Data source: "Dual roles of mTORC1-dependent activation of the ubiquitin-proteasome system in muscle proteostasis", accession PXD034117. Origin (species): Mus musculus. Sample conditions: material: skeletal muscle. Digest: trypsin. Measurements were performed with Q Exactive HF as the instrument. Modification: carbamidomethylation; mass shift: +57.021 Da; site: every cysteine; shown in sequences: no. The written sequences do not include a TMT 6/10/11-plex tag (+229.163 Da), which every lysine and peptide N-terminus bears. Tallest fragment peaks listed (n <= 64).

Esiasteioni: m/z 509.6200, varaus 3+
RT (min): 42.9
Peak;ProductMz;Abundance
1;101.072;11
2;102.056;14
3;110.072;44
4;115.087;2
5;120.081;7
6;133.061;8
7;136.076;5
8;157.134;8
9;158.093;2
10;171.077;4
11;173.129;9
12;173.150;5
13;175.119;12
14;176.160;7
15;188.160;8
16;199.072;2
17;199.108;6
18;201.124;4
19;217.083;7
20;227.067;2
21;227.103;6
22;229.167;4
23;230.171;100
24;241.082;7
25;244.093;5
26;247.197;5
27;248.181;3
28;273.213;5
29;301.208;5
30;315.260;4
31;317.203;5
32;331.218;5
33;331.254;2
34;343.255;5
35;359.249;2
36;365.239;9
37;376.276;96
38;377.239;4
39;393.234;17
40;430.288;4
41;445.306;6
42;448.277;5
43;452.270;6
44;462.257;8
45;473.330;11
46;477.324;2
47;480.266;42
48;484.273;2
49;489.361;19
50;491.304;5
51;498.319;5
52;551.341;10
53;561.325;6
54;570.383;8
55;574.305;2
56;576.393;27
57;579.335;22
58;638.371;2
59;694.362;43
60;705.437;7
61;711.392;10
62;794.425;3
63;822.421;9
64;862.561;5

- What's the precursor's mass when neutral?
  A neutral mass of 1525.838 Da follows from (m/z − 1.00728) × 3.

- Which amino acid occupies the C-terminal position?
  Lysine, written K.

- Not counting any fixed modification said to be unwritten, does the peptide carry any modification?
  Modifications to report: none.

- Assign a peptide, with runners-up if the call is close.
  YSVDQESLK
ID confidence: secure
Next best: none close

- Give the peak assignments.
  immonium Q (101.072); immonium E (102.056); immonium Y (136.076); int(SL-CO) (173.129); int(ES-H2O) (199.072); int(SL) (201.124); int(ES) (217.083); whole tag (230.171); int(DQ) (244.093); y1-NH3 (359.249); a1 (365.239); y1 (376.276); b1 (393.234); a2 (452.270); b2-H2O (462.257); b2 (480.266); y2 (489.361); a3 (551.341); b3-H2O (561.325); y3 (576.393); b3 (579.335); b4 (694.362); y4 (705.437); a5 (794.425); b5 (822.421)

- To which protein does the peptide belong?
  Neurolysin, mitochondrial (Nln, Q91YP2), residues 373 to 381.

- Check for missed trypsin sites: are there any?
  There are none.

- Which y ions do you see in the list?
  y1, y2, y3 and y4.